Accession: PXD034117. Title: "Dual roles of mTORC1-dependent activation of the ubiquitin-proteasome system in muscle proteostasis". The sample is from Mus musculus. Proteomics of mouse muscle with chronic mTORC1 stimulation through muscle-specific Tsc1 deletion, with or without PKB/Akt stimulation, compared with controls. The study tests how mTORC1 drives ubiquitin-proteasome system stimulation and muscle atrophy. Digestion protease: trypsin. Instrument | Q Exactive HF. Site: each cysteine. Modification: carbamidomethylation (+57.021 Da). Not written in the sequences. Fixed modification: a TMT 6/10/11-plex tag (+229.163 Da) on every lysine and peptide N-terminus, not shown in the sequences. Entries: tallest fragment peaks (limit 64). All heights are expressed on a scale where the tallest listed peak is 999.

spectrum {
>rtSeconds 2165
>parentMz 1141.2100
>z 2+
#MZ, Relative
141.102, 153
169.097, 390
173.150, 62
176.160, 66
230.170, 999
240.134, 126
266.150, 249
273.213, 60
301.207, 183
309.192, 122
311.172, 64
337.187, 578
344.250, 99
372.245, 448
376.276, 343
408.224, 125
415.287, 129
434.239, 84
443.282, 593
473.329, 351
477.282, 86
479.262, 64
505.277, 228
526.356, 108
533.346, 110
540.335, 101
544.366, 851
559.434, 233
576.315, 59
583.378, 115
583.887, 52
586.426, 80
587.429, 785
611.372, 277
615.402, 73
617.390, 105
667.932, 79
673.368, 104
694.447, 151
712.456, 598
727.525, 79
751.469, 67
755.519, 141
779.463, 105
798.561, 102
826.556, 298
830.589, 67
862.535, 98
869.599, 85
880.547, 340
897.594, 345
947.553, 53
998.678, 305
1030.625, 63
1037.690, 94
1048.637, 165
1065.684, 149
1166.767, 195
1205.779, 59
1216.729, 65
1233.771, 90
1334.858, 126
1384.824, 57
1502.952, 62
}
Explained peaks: 230.170 whole tag, 544.366 y3, 587.429 b1, 712.456 y5, 337.187 internal APAP, 897.594 b5, 376.276 y1, 880.547 y7, 826.556 b4, 266.150 internal PAP, 559.434 a1, 505.277 internal PAPAPA, 1048.637 y9, 1065.684 b7, 755.519 b3, 240.134 internal PAA, 408.224 internal PAAAP, 526.356 y3-H2O, 617.390 b9++, 798.561 a4, 1037.690 a7, 1233.771 b9, 869.599 a5, 434.239 internal PAPAP, 727.525 a3, 615.402 y4, 1216.729 y11, 311.172 internal PAAA, 479.262 internal PAAAPA, 1205.779 a9, 1384.824 y13
Top candidate: KPAAAPAPAPAPAPAPAK (99%)
Chemical formula: C98[13C]12H180N23[15N]3O25 | Theoretical neutral mass: 2280.3927 Da | Bonds covered: 11 of 17 | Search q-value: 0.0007 | Source protein: Myosin light chain 1/3, skeletal muscle isoform (Myl1, P05977) | Species: Mus musculus | Observed mass: 2280.405 Da | Residues whose order the peaks leave open: P2-A3, P6-A7, P8-A9, P10-A11, P12-A13, P16-A17